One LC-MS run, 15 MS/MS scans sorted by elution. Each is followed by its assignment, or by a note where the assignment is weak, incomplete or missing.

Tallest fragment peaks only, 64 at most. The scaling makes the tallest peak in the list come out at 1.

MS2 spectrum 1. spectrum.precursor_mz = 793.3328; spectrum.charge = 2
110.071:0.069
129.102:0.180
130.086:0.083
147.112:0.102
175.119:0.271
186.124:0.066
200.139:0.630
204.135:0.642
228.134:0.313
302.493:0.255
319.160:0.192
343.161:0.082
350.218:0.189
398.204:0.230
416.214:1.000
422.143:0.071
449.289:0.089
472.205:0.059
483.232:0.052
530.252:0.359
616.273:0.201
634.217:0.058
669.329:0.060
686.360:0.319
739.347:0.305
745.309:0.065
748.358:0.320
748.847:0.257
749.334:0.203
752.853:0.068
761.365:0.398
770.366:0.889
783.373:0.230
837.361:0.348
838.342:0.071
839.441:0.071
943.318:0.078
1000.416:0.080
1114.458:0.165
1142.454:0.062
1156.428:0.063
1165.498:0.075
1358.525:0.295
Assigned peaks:
ion	m/z
y1 +K	147.11
y2 +G	204.14
y3 +D	319.16
y4 +P	416.21
y5 +N	530.25
y6 +R	686.36
y7 +C[+47.9847]	837.36
y8 +Y	1000.42
y9 +N	1114.46
y11 +DE	1358.53
b2 +NL	228.13
b3 +D	343.16
b4 +E	472.21
y1-H2O	129.10
y1-NH3	130.09
y2-H2O	186.12
y4-H2O	398.20
y6-NH3	669.33
a2	200.14
internal-C[+47.9847]RN	422.14
internal-RNPD	483.23
Proposed peptide: NLDENYC[+47.9847]RNPDGK (probable, 90%)
Mods: trioxidation on C7
Molecular formula: C62H96N20O27S
Error: +2.3 ppm
Intensity explained: 55%
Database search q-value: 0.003

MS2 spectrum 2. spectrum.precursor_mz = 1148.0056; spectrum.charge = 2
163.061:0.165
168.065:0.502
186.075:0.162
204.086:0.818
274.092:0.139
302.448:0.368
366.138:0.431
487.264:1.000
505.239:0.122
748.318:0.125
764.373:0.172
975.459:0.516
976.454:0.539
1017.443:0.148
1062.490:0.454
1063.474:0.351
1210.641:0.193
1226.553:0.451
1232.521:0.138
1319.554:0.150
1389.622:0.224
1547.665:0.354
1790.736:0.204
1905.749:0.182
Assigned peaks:
ion	m/z
y4	487.26
y6 +YN	764.37
y8 +PN[+0.9840]	976.45
y9 +S	1063.47
y10 +Y	1226.55
y11 +Y	1389.62
y13 +GT	1547.67
y15 +NE	1790.74
b4	505.24
b6 +NE	748.32
b10	1232.52
b11 +S	1319.55
b17++	1017.44
Proposed peptide: FNKN[+0.9840]NEGTYYSPN[+0.9840]YNPQSR (likely, 80%); alternatively FN[+0.9840]KNNEGTYYSPN[+0.9840]YNPQSR (unlikely, 10%); alternatively FNKN[+0.9840]NEGTYYSPNYN[+0.9840]PQSR (unlikely, 5%)
The site of the modification is ambiguous.

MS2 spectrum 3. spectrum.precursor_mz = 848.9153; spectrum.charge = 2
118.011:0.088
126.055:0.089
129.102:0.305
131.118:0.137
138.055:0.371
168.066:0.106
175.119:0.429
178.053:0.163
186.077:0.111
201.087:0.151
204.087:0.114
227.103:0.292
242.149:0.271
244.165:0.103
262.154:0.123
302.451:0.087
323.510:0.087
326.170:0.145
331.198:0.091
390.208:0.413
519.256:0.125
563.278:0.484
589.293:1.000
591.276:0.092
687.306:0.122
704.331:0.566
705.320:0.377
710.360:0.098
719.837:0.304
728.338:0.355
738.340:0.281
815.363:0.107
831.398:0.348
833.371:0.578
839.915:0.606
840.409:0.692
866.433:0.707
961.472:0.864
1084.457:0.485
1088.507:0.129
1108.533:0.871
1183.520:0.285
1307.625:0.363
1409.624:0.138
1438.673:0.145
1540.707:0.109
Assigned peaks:
ion	m/z
y1 +R	175.12
y2 +S	262.15
y3 +Q	390.21
y4 +E	519.26
y6 +NA	704.33
y7 +E	833.37
y8 +K	961.47
y9 +F	1108.53
y12++ +PLD[+21.9819]	728.34
b2 +LQ	242.15
b5 +PLD[+21.9819]	589.29
b11	1307.63
y6-NH3	687.31
y7-H2O	815.36
y12-NH3	1438.67
y12-NH3++	719.84
precursor-H2O++	839.92
precursor-NH3++	840.41
internal-AE	201.09
Proposed peptide: LQPLDFKENAEQSR with a sodium ion in place of a proton (+21.982 Da); the site is not settled (probable, 90%)

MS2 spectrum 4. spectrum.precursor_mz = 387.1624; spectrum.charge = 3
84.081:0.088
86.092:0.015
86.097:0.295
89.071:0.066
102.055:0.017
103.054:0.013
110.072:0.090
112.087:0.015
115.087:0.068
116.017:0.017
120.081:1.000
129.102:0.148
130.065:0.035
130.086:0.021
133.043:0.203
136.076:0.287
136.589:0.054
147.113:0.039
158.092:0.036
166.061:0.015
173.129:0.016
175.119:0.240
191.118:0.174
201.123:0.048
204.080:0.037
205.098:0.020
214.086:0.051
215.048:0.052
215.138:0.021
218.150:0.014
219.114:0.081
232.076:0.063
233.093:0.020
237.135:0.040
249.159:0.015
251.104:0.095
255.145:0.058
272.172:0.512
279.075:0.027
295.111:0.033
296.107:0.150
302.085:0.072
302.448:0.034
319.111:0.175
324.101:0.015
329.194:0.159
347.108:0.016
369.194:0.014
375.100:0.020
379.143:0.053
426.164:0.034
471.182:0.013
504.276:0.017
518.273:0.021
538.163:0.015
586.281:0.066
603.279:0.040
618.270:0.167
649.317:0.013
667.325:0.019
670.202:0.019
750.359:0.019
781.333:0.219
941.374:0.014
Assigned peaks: nothing assigned
Proposed peptide: unidentified

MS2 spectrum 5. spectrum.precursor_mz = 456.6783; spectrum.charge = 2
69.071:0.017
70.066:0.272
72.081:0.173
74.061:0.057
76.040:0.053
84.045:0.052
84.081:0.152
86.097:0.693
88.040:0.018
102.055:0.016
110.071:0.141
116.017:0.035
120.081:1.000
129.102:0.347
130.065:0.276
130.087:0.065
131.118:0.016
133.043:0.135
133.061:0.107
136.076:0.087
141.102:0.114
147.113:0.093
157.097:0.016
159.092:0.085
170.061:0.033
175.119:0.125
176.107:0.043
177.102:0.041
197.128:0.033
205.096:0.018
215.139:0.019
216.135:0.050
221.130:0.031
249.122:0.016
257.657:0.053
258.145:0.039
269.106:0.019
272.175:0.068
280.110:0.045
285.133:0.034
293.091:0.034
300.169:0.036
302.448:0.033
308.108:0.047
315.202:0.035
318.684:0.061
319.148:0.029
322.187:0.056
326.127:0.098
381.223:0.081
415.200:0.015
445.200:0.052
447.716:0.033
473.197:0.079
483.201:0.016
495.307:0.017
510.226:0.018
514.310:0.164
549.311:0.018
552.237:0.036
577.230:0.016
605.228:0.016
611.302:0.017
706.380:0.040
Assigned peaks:
ion	m/z
y1 +G	76.04
y2 +G	133.06
y3 +C[+57.0215]	293.09
b2 +FG	205.10
b4 +MH	473.20
a2	177.10
a4	445.20
internal-GMH	326.13
immonium H	110.07
immonium F	120.08
immonium C(cam)	133.04
Proposed peptide: FGMHFC[+57.0215]GG (likely, 75%); alternatively something else (unlikely, 25%)

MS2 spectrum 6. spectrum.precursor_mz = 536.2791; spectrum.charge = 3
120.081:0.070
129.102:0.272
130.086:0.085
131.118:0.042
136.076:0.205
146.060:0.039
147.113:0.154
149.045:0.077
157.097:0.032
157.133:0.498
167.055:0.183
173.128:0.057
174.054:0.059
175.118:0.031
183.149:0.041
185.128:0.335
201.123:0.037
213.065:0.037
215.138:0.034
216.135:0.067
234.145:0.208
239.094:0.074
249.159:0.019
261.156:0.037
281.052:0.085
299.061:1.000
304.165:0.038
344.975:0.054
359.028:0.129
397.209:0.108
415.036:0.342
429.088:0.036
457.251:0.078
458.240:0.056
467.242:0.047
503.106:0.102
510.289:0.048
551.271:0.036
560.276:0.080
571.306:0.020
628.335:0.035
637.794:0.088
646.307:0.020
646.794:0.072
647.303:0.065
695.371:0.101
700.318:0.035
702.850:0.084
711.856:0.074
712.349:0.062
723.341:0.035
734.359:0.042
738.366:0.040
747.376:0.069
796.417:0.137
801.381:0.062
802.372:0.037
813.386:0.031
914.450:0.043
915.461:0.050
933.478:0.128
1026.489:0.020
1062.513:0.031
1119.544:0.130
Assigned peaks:
ion	m/z
y1 +K	147.11
y2 +S	234.15
y3 +Y	397.21
y4 +L	510.29
y6 +GQ	695.37
y7 +T	796.42
y8 +H	933.48
y8++	467.24
y9 +E	1062.51
y10 +G	1119.54
y10++	560.28
y12++ +LW[+3.9949]	711.86
y13++ +A	747.38
b2 +LA	185.13
y1-H2O	129.10
y1-NH3	130.09
y2-H2O	216.14
y8-H2O	915.46
y8-H2O++	458.24
y10-H2O++	551.27
y11-H2O++	646.31
y11-NH3++	646.79
y12-H2O++	702.85
y13-H2O++	738.37
a2	157.13
internal-LW[+3.9949]	304.17
immonium Y	136.08
Proposed peptide: LALW[+3.9949]GEHTGQLYSK (probable, 90%)
Mods: oxidation to kynurenine on W4
Molecular formula: C73H111N19O22
Error: +0.2 ppm
Intensity explained: 49%
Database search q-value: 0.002

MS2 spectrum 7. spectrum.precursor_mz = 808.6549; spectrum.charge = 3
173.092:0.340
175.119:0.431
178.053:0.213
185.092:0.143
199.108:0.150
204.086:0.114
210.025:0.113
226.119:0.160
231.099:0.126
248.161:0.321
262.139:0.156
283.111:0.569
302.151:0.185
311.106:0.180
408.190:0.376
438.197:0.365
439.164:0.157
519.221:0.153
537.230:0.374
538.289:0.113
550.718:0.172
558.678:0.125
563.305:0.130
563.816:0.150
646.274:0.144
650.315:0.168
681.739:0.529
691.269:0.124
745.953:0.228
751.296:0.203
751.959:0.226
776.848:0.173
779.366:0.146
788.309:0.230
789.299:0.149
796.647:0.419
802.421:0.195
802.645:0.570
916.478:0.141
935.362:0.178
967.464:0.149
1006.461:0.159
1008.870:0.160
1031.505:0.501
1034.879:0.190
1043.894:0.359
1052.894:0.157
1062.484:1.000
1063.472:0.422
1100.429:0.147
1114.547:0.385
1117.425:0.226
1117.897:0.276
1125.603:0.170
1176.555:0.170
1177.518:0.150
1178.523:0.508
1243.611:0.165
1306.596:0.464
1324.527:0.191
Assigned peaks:
ion	m/z
y2 +TK	248.16
y3 +C[+57.0215]	408.19
y4 +E	537.23
y5 +I	650.32
y6 +E	779.37
y9 +GPE[+37.9559]	1100.43
y9++	550.72
y18++	1052.89
y19+++ +F	751.30
b2 +AT	173.09
b7	789.30
b12	1324.53
b13++ +G	691.27
b18++	1008.87
y4-H2O	519.22
y18-H2O++	1043.89
y19-H2O++	1117.43
b3-H2O	302.15
b17-H2O++	935.36
precursor-H2O+++	802.65
Proposed peptide: ATFGC[+57.0215]HDGYSLDGPEEIEC[+57.0215]TK, carrying a potassium ion in place of a proton (+37.956 Da) at an undetermined site (probable, 90%)

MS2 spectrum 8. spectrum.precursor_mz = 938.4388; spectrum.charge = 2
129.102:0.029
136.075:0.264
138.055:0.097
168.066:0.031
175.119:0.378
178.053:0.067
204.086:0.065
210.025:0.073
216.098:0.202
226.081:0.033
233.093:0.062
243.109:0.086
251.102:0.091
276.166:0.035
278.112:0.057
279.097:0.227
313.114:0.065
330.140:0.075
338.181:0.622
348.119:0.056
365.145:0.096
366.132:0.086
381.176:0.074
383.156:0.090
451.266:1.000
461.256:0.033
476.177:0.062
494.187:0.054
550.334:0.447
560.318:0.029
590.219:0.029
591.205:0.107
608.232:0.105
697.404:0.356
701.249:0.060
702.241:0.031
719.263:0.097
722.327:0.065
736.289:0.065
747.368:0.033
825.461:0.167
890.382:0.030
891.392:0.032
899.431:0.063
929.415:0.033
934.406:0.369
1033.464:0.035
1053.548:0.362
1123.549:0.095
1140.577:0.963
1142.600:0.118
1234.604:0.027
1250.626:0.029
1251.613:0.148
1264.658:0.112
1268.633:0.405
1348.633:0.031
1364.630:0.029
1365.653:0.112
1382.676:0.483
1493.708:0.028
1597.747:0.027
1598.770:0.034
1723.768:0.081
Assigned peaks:
ion	m/z
y1 +R	175.12
y2 +Y	338.18
y3 +L	451.27
y4 +V	550.33
y5 +F	697.40
y6 +Q	825.46
y8 +NN	1053.55
y9 +S	1140.58
y10 +Q	1268.63
y11 +N	1382.68
b2 +YN[+0.9840]	279.10
b3 +S	366.13
b4 +Q	494.19
b5 +N	608.23
b6 +Q	736.29
y9-NH3	1123.55
y10-H2O	1250.63
y10-NH3	1251.61
y11-NH3	1365.65
y12-NH3	1493.71
b3-H2O	348.12
b4-H2O	476.18
b5-H2O	590.22
b5-NH3	591.21
b6-NH3	719.26
a2	251.10
internal-SQ	216.10
internal-QN	243.11
internal-SQN	330.14
immonium Y	136.08
Proposed peptide: YN[+0.9840]SQNQSNNQFVLYR (confident, 98%)
Mods: deamidation on N2
Molecular formula: C81H118N24O28
Error: +4.4 ppm
Intensity explained: 77%
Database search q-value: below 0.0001

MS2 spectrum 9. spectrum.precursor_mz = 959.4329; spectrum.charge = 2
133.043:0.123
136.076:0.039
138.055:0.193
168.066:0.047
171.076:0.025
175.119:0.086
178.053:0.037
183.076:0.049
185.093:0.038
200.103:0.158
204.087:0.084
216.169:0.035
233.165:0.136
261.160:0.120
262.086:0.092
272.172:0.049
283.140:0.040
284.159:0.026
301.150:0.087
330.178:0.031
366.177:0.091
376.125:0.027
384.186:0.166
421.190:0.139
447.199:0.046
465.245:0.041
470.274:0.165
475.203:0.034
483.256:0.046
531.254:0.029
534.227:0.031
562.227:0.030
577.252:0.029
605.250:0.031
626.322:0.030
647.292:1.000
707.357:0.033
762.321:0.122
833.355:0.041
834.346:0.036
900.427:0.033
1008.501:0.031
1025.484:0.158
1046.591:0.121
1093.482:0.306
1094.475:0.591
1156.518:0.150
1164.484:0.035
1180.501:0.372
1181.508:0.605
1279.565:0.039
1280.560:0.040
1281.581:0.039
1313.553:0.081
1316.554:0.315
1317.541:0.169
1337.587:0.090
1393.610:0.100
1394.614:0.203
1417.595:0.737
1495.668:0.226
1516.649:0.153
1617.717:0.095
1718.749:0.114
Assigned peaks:
ion	m/z
y1 +R	175.12
y2 +P	272.17
y4 +PT	470.27
y9	1025.48
y10 +M	1156.52
y11 +C[+57.0215]	1316.55
y12 +T	1417.60
y13 +V	1516.65
y14 +T	1617.72
y15 +T	1718.75
b2 +AQ	200.10
b3 +T	301.15
y6-H2O	707.36
b2-NH3	183.08
b3-H2O	283.14
b4-H2O	384.19
b5-H2O	483.26
immonium C(cam)	133.04
Proposed peptide: AQTTVTC[+57.0215]MENGWS[-18.0106]PTPR (possible, 50%); alternatively AQTTVTC[+57.0215]ME[-18.0106]NGWSPTPR (possible, 40%); alternatively something else (unlikely, 10%)
The site of the modification is ambiguous.

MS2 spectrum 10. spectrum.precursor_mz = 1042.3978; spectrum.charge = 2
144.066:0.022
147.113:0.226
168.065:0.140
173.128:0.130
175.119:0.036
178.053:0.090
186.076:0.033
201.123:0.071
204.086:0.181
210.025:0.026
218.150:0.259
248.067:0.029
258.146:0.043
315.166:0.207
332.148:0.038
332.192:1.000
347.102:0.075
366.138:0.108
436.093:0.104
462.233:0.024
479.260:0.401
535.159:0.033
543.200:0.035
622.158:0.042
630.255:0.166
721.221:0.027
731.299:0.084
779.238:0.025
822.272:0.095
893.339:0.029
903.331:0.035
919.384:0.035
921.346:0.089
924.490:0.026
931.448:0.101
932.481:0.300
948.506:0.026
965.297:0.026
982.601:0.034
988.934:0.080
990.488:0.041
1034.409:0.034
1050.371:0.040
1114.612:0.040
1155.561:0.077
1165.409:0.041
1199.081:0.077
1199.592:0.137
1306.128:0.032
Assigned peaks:
ion	m/z
y1 +K	147.11
y2 +A	218.15
y3 +N	332.19
y4 +F	479.26
y5 +C[+47.9847]	630.26
y6 +T	731.30
y8 +ST	919.38
y9 +D	1034.41
b2 +SL	201.12
b3 +G	258.15
b7	822.27
b8 +V	921.35
b9 +E	1050.37
b10 +D	1165.41
y3-NH3	315.17
y4-NH3	462.23
b8-H2O	903.33
a2	173.13
internal-GEC[+57.0215]	347.10
internal-C[+57.0215]C[+57.0215]D	436.09
Proposed peptide: SLGEC[+57.0215]C[+57.0215]DVEDSTTC[+47.9847]FNAK (probable, 90%)
Mods: carbamidomethylation on C5, carbamidomethylation on C6 and trioxidation on C14
Molecular formula: C80H126N22O37S3
Error: -0.3 ppm
Intensity explained: 63%
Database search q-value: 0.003

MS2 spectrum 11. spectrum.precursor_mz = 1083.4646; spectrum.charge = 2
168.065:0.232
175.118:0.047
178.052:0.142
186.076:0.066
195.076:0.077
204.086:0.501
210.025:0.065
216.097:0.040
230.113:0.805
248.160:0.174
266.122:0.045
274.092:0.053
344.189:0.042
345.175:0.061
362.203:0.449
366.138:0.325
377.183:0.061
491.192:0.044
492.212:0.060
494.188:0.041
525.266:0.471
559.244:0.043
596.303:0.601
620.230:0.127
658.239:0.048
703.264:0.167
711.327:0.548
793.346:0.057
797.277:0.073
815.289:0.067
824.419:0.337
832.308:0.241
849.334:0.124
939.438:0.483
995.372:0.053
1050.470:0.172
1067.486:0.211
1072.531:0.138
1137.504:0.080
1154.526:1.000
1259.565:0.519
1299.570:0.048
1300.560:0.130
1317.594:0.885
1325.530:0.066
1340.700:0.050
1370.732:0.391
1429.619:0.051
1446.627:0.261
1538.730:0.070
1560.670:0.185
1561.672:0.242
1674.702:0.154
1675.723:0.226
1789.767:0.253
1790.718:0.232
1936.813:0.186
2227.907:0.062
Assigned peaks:
ion	m/z
y2 +TK	248.16
y3 +N	362.20
y4 +Y	525.27
y5 +A	596.30
y6 +D	711.33
y7 +L	824.42
y8 +D	939.44
y9 +Q	1067.49
y10 +S	1154.53
y11 +Y	1317.59
y12 +E	1446.63
y13 +N	1560.67
y14 +N	1674.70
y15 +N[+0.9840]	1789.77
y16 +F	1936.81
b2 +TQ	230.11
b3 +F	377.18
b4 +N[+0.9840]	492.21
b7 +NNE	849.33
y3-H2O	344.19
y3-NH3	345.18
y9-NH3	1050.47
y10-NH3	1137.50
y11-H2O	1299.57
y11-NH3	1300.56
y12-NH3	1429.62
b6-NH3	703.26
b7-NH3	832.31
b8-NH3	995.37
internal-SQ	216.10
internal-NEYS	494.19
y13 13C	1561.67
Proposed peptide: TQFN[+0.9840]NNEYSQDLDAYNTK (probable, 85%); alternatively TQFNN[+0.9840]NEYSQDLDAYNTK (unlikely, 10%)
The site of the modification is ambiguous.
Mods: deamidation on N4
Molecular formula: C92H132N24O37
Error: -1.8 ppm
Intensity explained: 70%
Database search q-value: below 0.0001

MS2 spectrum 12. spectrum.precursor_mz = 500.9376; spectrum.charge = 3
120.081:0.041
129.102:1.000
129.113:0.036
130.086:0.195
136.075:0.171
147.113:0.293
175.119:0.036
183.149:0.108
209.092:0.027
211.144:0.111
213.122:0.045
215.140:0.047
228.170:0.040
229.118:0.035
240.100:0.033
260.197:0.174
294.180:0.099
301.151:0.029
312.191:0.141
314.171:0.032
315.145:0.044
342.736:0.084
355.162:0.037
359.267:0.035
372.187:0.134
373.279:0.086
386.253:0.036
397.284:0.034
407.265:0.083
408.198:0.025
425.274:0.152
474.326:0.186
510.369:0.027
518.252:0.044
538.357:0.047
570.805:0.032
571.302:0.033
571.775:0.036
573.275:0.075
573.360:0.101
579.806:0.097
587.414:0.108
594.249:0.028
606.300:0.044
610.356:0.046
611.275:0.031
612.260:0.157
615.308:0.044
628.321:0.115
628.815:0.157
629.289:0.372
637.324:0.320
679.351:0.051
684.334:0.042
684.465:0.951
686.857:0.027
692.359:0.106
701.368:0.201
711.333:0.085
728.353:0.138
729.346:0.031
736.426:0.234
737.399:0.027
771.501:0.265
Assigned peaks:
ion	m/z
y1 +K	147.11
y2 +L	260.20
y3 +V	359.27
y5 +VD	573.36
y6 +Y	736.43
y11++	637.32
y12++ +K	701.37
b2 +VK	228.17
b10++	571.78
y1-H2O	129.10
y1-NH3	130.09
y11-H2O++	628.32
y11-NH3++	628.82
y12-H2O++	692.36
b2-NH3	211.14
internal-VDV	314.17
immonium Y	136.08
Proposed peptide: VKDLATVYVDVLK with a calcium ion in place of two protons (+37.947 Da) (unlocalised) (probable, 90%)

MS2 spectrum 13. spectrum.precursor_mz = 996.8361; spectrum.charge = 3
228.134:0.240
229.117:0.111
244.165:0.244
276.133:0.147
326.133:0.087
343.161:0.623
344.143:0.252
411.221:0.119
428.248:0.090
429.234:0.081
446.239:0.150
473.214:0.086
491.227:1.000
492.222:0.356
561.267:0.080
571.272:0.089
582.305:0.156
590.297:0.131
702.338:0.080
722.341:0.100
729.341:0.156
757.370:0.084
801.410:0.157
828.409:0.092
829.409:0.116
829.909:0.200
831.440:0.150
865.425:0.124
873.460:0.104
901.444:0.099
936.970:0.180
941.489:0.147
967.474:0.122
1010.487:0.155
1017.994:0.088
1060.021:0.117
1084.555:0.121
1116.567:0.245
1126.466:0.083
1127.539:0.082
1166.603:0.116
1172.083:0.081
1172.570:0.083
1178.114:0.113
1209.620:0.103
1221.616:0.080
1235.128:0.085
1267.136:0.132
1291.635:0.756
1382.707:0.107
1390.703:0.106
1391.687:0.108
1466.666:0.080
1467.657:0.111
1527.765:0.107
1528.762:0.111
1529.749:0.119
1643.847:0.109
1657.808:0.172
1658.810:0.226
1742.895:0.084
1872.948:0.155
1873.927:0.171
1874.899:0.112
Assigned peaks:
ion	m/z
y4	491.23
y5 +V	590.30
y7 +LQ	831.44
y11	1291.64
y12 +V	1390.70
y13 +H	1527.77
y16 +PTF	1872.95
y16++	936.97
y17++ +M[+15.9949]	1010.49
y18++ +V	1060.02
y21++ +SVL	1209.62
y22++ +N[+0.9840]	1267.14
b2 +LN	228.13
b3 +D	343.16
b5 +LN[+0.9840]	571.27
b7 +SV	757.37
b10 +LVM[+15.9949]	1116.57
y4-H2O	473.21
y14-NH3	1657.81
y14-NH3++	829.41
y22-CH4SO++	1235.13
b3-NH3	326.13
internal-DL	229.12
internal-DLN[+0.9840]	344.14
internal-PTFHV	582.31
y14-NH3++ 13C	829.91
y13 13C	1528.76
y14-NH3 13C	1658.81
Proposed peptide: LNDLN[+0.9840]SVLVM[+15.9949]PTFHVPFTDLQVPSC[+57.0215]K (probable, 95%)
Mods: deamidation on N5, oxidation on M10 and carbamidomethylation on C25
Molecular formula: C134H210N32O41S2
Error: +3.1 ppm
Intensity explained: 58%
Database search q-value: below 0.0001

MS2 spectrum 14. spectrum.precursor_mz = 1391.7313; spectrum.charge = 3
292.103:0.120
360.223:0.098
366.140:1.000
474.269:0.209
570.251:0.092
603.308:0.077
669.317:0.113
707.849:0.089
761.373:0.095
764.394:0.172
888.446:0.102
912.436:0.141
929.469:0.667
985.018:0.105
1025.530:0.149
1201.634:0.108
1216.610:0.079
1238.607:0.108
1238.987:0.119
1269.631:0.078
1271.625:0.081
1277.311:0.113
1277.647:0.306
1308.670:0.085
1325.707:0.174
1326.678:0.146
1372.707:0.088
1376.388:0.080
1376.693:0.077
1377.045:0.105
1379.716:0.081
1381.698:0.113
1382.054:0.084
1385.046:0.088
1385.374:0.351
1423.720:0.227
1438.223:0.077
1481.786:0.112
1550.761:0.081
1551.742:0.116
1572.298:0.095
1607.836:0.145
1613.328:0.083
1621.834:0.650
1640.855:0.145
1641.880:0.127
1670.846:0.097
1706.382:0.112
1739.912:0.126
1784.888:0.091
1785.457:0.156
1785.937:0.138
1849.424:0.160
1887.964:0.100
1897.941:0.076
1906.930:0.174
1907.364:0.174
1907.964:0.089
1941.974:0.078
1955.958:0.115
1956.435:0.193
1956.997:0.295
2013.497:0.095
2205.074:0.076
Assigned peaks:
ion	m/z
y3 +VNK	360.22
y4 +N	474.27
y5 +E	603.31
y7 +SA	761.37
y9 +PA	929.47
y13	1325.71
y14 +R	1481.79
y22++	1216.61
y34+++	1277.31
b9	1025.53
b12++ +QFN	707.85
b13++ +L	764.39
b14 +I	1640.86
b15 +V	1739.91
b24++	1423.72
b27++ +PSL	1572.30
b28++ +V	1621.83
b33++	1849.42
y9-NH3	912.44
y13-NH3	1308.67
y34-NH3++	1906.93
b17-NH3	1957.00
b28-NH3++	1613.33
b34-NH3++	1897.94
precursor-H2O+++	1385.05
precursor-NH3+++	1385.37
internal-PASAEN	570.25
y34+++ 13C	1277.65
Proposed peptide: ILDDLSPRDQFNLIVFSTEATQWRPSLVPASAENVNK via the M+2 peak (probable, 90%)
Mods: none
Molecular formula: C186H292N50O59
Intensity explained: 52%
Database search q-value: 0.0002

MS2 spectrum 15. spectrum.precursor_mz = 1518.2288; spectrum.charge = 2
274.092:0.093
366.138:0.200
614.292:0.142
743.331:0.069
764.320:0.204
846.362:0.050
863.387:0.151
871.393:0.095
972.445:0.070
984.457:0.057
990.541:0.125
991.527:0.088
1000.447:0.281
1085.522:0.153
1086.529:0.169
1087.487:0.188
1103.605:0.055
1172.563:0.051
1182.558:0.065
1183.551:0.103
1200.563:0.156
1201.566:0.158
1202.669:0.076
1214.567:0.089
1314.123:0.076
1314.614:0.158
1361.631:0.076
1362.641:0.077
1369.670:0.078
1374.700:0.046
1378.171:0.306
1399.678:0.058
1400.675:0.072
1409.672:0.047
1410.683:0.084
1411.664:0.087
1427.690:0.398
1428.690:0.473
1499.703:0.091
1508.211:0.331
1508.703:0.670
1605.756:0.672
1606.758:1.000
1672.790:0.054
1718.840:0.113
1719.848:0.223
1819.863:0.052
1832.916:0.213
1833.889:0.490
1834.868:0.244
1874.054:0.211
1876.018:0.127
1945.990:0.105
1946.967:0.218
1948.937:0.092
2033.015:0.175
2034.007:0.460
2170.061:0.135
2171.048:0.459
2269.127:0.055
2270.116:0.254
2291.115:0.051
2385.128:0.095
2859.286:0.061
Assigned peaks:
ion	m/z
y4	614.29
y5 +E	743.33
y6 +Q	871.39
y8 +TL	1085.52
y9 +E	1214.57
y10 +F	1361.63
y11 +F	1508.70
y12 +P	1605.76
y13 +L	1718.84
y14 +N[+0.9840]	1833.89
y15 +I	1946.97
y16 +S	2034.01
y17 +H	2171.05
y18 +V	2270.12
y19 +D	2385.13
y21++ +NQ	1314.12
y22++ +K	1378.17
b6	764.32
b7 +V	863.39
b8 +H	1000.45
b9 +S	1087.49
b10 +I	1200.56
b12 +N[+0.9840]L	1428.69
b14 +PF	1672.79
b15 +F	1819.86
b19	2291.12
b23	2859.29
y22-NH3++	1369.67
b7-NH3	846.36
b10-H2O	1182.56
b10-NH3	1183.55
b12-H2O	1410.68
b12-NH3	1411.66
b20-H2O++	1201.57
a10	1172.56
a12	1400.68
precursor-H2O++	1508.21
y8 13C	1086.53
y21++ 13C	1314.61
y10 13C	1362.64
y12 13C	1606.76
y13 13C	1719.85
Proposed peptide: YDKNQDVHSIN[+0.9840]LPFFETLQEYFER via the M+2 peak (probable, 90%)
Mods: deamidation on N11
Molecular formula: C139H197N33O44
Intensity explained: 76%

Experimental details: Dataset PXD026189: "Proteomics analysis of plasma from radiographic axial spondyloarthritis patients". The sample material stems from Homo sapiens. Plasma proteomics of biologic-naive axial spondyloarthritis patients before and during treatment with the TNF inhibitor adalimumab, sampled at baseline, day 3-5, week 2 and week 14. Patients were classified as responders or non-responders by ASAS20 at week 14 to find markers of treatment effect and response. Experimental condition: material: depleted plasma; treatment: adalimumab; clinical group: axial spondyloarthritis, responder. Proteolysis was carried out with trypsin. Acquisition was done on Q Exactive HF.